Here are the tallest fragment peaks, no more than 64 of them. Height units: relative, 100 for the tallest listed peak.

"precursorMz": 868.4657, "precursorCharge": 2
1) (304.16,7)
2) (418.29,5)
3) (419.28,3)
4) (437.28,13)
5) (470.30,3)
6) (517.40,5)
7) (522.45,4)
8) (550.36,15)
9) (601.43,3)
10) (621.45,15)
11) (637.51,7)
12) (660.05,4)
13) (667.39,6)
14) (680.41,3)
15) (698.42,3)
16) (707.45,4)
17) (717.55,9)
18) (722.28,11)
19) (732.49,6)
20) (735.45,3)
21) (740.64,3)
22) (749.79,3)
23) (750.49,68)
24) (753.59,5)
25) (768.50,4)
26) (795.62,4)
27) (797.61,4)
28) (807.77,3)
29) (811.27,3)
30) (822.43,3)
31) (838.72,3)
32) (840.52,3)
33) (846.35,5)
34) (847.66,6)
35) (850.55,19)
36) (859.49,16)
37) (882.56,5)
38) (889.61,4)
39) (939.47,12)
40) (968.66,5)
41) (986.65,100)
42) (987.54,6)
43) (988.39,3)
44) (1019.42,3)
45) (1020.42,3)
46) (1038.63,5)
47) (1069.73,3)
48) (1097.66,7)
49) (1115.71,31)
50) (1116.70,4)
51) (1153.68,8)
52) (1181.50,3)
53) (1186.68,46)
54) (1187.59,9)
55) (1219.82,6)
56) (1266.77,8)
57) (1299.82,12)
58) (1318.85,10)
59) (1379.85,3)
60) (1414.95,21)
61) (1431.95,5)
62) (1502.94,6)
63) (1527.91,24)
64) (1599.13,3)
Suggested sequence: HAIDIAEPGDTVVLASK
Confidence: 0.99
Precursor error: +0.9 ppm | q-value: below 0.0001 | Order taken from the database: H1-A2, G9-D10, T11-V12, S16-K17
Peaks accounted for: y4 (418.29); y5 (517.40); y7 (717.55); y9 (889.61); y10 (986.65); y11 (1115.71); y12 (1186.68); y13 (1299.82); y14 (1414.95); y15 (1527.91); b4 (437.28); b5 (550.36); b6 (621.45); b7 (750.49); b8 (847.66); b12 (1219.82); b13 (1318.85); b14 (1431.95); b15 (1502.94); y10-H2O (968.66); y11-H2O (1097.66); b7-H2O (732.49); a5 (522.45); precursor-H2O^2 (859.49); y10 iso1 (987.54); y11 iso1 (1116.70); y12 iso1 (1187.59)

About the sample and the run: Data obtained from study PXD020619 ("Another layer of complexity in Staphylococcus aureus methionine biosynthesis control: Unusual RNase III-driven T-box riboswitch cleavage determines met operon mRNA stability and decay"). Sample organism: Staphylococcus aureus subsp. aureus str. Newman. Proteolysis: trypsin. The experiment used CID for fragmentation. Fragment m/z values are accurate only to about 0.5.